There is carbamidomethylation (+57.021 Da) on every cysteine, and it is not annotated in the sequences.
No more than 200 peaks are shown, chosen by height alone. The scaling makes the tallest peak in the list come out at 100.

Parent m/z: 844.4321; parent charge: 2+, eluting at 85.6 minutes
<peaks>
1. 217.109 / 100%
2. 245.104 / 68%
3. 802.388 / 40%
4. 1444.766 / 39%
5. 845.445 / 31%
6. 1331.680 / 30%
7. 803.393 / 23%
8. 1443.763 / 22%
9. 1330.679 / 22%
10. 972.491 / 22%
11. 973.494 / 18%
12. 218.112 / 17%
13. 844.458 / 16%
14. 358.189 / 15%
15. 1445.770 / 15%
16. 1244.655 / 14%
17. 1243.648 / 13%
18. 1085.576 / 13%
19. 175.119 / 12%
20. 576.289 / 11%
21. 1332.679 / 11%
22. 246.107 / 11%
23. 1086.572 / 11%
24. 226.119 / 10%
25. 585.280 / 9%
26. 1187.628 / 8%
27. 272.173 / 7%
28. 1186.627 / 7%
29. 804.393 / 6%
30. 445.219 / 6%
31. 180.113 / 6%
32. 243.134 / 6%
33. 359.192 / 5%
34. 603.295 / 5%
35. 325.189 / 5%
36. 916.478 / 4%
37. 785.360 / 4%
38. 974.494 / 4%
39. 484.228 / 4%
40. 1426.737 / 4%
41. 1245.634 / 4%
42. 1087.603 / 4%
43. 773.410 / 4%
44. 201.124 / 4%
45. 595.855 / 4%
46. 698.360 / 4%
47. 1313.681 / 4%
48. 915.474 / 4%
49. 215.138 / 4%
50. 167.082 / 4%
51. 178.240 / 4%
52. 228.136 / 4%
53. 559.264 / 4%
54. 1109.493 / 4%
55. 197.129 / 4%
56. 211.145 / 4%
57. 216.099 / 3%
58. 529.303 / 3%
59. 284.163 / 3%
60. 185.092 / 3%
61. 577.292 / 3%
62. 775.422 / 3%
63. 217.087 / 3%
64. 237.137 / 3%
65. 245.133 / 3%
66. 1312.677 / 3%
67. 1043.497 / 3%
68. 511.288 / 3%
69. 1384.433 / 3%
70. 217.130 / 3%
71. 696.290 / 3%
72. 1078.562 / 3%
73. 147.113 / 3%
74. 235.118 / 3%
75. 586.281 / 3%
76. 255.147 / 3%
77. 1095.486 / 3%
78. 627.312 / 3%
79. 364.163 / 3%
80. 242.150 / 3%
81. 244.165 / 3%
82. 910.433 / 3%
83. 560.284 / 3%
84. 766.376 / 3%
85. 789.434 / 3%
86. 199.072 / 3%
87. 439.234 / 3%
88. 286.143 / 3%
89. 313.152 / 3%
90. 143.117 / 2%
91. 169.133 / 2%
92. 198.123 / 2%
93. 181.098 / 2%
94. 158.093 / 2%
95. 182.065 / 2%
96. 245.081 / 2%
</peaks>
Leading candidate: SGPASGLMTLGRQQER [highly likely]
Mods: none | Elemental formula: C68H118N24O24S | Theoretical neutral mass: 1686.8472 Da | Error: +1.5 ppm | Cleavages seen: 6 of 15 | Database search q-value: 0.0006 | Protein match: Disks large-associated protein 4 (Dlgap4, B1AZP2) | Measured neutral mass: 1686.850 Da | Order taken from the database: S1-A4, S5-T9, Q13-E15
Ions assigned: y1 (175.12) | y4 (560.28) | y6 (773.41) | b4 (313.15) | b9 (802.39) | b10 (915.47) | b11 (972.49) | y1-NH3 (158.09) | y5-H2O (698.36) | b9 isotope (803.39) | b9 2nd isotope (804.39) | b10 isotope (916.48) | b11 isotope (973.49) | b11 2nd isotope (974.49)

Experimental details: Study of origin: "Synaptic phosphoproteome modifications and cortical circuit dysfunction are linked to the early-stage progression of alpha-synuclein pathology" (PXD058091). The biological source of the sample is Mus musculus. Experimental condition: strain: C57; material: sensorimotor cortex homogenate; treatment: alpha-synuclein preformed fibrils; time: 3 months post-injection; extract: phosphopeptide enrichment (PolyMAC). The peptides result from digestion with trypsin. Measured on Orbitrap Fusion Lumos (HCD).